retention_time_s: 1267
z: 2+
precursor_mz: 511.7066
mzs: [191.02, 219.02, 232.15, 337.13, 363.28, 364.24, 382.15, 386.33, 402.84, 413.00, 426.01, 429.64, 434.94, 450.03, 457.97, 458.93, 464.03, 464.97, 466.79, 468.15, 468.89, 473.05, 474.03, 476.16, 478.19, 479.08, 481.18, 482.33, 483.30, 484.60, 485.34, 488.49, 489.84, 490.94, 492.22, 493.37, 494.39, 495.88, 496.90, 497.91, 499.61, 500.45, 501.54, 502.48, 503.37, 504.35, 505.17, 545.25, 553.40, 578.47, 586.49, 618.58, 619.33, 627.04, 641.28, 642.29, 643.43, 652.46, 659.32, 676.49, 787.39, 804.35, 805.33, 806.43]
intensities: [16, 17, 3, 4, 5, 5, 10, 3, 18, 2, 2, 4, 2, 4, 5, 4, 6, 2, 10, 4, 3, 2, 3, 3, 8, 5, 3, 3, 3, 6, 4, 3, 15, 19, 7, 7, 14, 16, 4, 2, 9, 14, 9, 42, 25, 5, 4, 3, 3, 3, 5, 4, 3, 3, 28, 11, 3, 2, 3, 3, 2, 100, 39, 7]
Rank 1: SMYYNGC(cam)K [0.99]
Formula: C43H63N11O14S2 | Precursor error: -1.1 ppm | Explained intensity: 50% | Bonds covered: 4 of 7 | From protein: Methylcytosine dioxygenase TET2 (TET2, Q6N021) | Residues: 1292-1299 | Taxon: Homo sapiens
Marked peaks:
191.02	a2
219.02	b2
382.15	b3
402.84	y6++
478.19	y4
502.48	p-H2O++
545.25	b4
641.28	y5
642.29	y5 isotope
659.32	b5
804.35	y6
805.33	y6 isotope

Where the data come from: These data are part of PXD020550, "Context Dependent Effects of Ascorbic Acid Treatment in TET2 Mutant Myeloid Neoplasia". Sample organism: Homo sapiens. Digestion enzyme: trypsin. Fragmentation by CID; spectra measured on LTQ Orbitrap Elite. The fragment scans are low resolution (about ±0.5 m/z).